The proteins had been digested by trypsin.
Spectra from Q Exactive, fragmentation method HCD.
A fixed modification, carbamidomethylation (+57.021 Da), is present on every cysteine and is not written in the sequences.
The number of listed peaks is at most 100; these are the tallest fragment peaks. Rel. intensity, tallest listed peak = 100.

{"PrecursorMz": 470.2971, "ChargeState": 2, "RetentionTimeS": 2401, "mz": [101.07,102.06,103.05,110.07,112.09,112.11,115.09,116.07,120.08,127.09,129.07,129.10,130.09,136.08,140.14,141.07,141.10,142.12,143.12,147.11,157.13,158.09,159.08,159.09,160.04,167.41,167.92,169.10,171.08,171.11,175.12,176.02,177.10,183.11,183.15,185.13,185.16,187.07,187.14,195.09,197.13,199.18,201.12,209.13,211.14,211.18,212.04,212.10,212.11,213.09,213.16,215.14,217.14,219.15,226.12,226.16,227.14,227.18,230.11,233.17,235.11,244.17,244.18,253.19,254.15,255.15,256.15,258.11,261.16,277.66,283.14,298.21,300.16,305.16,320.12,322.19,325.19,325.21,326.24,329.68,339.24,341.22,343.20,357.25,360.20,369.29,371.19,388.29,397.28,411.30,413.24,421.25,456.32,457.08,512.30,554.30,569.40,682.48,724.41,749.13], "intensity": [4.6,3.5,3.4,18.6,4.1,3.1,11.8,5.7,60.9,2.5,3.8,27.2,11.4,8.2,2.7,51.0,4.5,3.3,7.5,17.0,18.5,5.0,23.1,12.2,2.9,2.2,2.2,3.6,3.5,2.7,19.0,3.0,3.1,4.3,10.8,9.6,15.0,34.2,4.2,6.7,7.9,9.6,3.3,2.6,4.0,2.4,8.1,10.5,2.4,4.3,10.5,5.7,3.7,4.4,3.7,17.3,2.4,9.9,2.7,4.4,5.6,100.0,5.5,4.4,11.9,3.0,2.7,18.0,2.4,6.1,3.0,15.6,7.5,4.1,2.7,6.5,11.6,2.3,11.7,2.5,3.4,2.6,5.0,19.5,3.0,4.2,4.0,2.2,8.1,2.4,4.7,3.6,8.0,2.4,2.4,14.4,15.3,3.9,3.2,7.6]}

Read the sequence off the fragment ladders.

Neutral precursor mass: 938.580 Da, from m/z 470.2971 at charge 2+.

y fragments, read from the C-terminus, starting with one water and one proton (19.018):
y1 147.11: +128.09 = K
y2 244.17: +97.06 = P
y3 357.25: +113.08 = L/I
y4 456.32: +99.07 = V
y5 569.40: +113.08 = L/I
y6 682.48: +113.08 = L/I
MH+ - last y ion: 257.11 = a gap, perhaps A + W, or E + Q

Stepping through the b ions from the N-terminus, beginning from a proton (1.007):
b 187.07: +186.06 = a gap, perhaps W, or A + D, or E + G
b 258.11: +71.04 = A
b 371.19: +113.08 = L/I

Partial sequence: [186.06]ALLVLPK. I and L are not distinguished.

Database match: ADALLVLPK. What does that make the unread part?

Gap 186.06 -> AD (186.064)
Calculated mass 938.580 Da; observed 938.580 Da.

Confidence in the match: high
Peak assignments: 244.17 y2, 187.07 b2, 129.10 y1-18, 159.08 a2, 357.25 y3, 258.11 b3, 226.16 y2-18, 147.11 y1, 298.21 int ALL, 569.40 y5, 326.24 int LLV, 130.09 y1-17, 397.28 int ALLV, 456.32 y4, 300.16 int DAL, 343.20 a4, 413.24 int DALL, 371.19 b4, 682.48 y6, 339.24 y3-18, 230.11 a3, 227.14 y2-17